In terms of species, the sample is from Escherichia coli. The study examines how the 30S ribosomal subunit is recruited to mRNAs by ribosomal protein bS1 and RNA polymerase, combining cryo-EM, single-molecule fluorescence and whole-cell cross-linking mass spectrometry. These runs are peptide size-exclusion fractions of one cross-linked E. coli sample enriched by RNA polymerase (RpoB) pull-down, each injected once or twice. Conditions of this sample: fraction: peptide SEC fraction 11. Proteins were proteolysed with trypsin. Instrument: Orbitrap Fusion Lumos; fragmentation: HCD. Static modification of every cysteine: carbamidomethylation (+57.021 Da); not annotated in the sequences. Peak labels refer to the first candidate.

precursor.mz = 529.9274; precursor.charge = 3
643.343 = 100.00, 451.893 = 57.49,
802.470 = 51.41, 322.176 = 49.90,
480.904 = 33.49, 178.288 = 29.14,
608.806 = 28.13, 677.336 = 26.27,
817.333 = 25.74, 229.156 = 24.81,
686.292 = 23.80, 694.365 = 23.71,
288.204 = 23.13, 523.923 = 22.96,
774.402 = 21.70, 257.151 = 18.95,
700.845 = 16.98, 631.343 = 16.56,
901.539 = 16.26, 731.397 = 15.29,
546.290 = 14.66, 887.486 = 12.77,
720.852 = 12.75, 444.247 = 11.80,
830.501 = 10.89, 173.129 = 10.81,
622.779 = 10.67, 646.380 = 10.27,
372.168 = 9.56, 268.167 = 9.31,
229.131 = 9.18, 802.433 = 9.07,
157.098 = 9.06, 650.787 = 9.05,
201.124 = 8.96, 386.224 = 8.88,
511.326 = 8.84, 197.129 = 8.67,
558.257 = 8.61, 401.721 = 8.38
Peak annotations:
mz,ion
288.20,y2
322.18,y5²⁺
372.17,b3
386.22,y6²⁺
451.89,y11³⁺
480.90,y12³⁺
523.92,precursor-H2O³⁺
546.29,y4
608.81,y10²⁺
643.34,y5
650.79,b11²⁺
677.34,y11²⁺
686.29,b6
720.85,y12²⁺
817.33,b7
Candidate: FSHNEAMKPEEIR, 99%
PTMs: none
Formula: C68H106N20O22S
Calculated mass: 1586.7511 Da
Precursor error: +5.8 ppm
Share of listed intensity explained: 54%
Protein's organism: Escherichia coli
Precursor neutral mass: 1586.760 Da